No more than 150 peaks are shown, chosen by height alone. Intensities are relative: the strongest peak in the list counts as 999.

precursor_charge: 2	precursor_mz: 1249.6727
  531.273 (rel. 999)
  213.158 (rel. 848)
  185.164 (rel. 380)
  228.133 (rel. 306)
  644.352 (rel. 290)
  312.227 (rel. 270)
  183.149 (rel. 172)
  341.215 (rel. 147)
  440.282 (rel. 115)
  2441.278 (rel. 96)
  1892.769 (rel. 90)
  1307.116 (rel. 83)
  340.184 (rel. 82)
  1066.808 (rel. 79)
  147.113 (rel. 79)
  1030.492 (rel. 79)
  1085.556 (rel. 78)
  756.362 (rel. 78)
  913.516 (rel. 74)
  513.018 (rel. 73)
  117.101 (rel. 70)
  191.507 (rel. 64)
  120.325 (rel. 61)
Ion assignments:
| m/z | ion |
|---|---|
| 147.113 | y1+ |
| 185.164 | a2+ |
| 213.158 | b2+ |
| 228.133 | int VQ |
| 312.227 | b3+ |
| 340.184 | int PIE |
| 341.215 | int LVQ |
| 440.282 | b4+ |
| 531.273 | y5+ |
| 644.352 | y6+ |
| 913.516 | y9+ |
| 1085.556 | y20-NH3++ |
First choice: VLVQPIEQEETTAFGIVLPDTAK (0.90)
Modified residues: none
Chemical formula: C113H184N26O37
Calculated mass: 2497.3316 Da
Mass error: -0.3 ppm
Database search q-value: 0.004
Residues whose order the peaks leave open: V1-L2, P5-F14, G15-V17, P19-A22

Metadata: Enzyme: trypsin. Analysis was carried out on Q Exactive. Note that fragments of known charge are reported as if singly charged.